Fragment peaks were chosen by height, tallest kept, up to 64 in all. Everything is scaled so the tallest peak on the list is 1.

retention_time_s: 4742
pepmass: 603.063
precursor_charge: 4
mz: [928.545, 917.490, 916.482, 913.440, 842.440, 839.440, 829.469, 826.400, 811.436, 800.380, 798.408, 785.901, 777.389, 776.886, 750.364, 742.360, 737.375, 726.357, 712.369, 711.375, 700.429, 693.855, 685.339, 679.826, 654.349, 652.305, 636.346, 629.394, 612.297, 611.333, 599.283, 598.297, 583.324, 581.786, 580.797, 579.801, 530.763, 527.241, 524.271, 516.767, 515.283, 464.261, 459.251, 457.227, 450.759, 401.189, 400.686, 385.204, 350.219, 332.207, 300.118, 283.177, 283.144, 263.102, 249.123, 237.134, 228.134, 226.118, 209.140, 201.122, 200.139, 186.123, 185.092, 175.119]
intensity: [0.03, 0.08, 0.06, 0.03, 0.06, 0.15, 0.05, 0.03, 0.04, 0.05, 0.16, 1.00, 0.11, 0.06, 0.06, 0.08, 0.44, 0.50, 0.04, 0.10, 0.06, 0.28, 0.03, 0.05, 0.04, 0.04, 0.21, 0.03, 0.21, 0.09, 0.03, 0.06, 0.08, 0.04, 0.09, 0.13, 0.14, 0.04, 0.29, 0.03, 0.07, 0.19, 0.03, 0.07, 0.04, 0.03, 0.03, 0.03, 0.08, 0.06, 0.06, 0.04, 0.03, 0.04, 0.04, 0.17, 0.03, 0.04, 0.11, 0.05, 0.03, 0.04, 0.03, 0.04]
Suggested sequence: HVINFDLPSDIEEYVHRIGR (confidence 99%)
Calculated monoisotopic mass: 2408.2237 Da
Bonds covered: 13 of 19
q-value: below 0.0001
Observed mass: 2408.223 Da
Residues whose order the peaks leave open: H1-V2, Y14-G19
Marked peaks: 175.119 -> y1; 185.092 -> int PS; 200.139 -> int IN-CO; 209.140 -> a2; 228.134 -> int IN; 237.134 -> b2; 263.102 -> int FD; 300.118 -> int PSD; 332.207 -> b3-H2O; 350.219 -> b3; 450.759 -> y7^2; 464.261 -> b4; 515.283 -> y8^2; 524.271 -> y13^3; 579.801 -> y9^2; 611.333 -> b5; 636.346 -> y10^2; 693.855 -> y11^2; 726.357 -> b6; 737.375 -> y12^2; 777.389 -> y13-NH3^2; 785.901 -> y13^2; 839.440 -> b7; 842.440 -> y14^2

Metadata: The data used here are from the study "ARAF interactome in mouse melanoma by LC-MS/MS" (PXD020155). Sample source (organism): Mus musculus. Recorded for this sample: strain: NRAS-mutated mouse melanoma cells; material: cultured melanoma cells; medium: HAM F-12 with 10% fetal bovine serum; extract: anti-ARAF immunoprecipitation, on-bead tryptic digest. The proteins were cleaved with trypsin. Data were collected with HCD fragmentation on Q Exactive HF-X.